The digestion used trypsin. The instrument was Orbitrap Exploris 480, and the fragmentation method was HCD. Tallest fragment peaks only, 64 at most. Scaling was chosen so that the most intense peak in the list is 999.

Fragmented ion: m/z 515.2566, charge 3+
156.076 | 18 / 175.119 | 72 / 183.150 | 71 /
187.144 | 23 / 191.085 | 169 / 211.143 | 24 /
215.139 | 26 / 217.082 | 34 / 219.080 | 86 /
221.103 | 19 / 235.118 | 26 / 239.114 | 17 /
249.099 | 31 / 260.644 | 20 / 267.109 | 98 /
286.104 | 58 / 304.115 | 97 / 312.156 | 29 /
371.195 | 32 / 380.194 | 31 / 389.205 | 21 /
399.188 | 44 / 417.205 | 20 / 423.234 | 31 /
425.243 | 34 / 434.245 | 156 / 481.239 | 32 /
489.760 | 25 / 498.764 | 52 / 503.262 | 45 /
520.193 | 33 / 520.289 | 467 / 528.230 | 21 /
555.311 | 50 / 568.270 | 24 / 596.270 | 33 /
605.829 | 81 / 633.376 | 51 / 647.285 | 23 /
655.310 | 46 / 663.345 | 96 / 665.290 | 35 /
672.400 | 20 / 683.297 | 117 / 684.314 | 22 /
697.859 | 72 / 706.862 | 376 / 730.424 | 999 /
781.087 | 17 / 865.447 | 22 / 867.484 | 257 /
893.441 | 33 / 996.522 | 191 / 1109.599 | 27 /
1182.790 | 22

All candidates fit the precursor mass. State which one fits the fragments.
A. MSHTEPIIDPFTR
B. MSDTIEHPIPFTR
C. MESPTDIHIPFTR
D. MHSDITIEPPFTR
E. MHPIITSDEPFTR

B fits best.

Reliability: very high, 99%
Identified fragments: y6 at 730.424, y4 at 520.289, y12^2+ at 706.862, y7 at 867.484, y8 at 996.522, a2 at 191.085, y7^2+ at 434.245, int. EH at 267.109, int. SDT at 304.115, y11^2+ at 663.345, b2 at 219.080, y10^2+ at 605.829, y12-H2O^2+ at 697.859, y1 at 175.119, int. PI-CO at 183.150, int. SDT-H2O at 286.104, y8^2+ at 498.764, y5 at 633.376, y9^2+ at 555.311, y4-NH3 at 503.262, y7-H2O^2+ at 425.243, int. DT at 217.082, int. TIEH at 481.239, int. IEH at 380.194, int. EH-H2O at 249.099, y3 at 423.234, y9 at 1109.599, int. TI at 215.139, int. HP at 235.118, y8-H2O^2+ at 489.760, int. PI at 211.143, int. TI-CO at 187.144, y4^2+ at 260.644, int. EH-CO at 239.114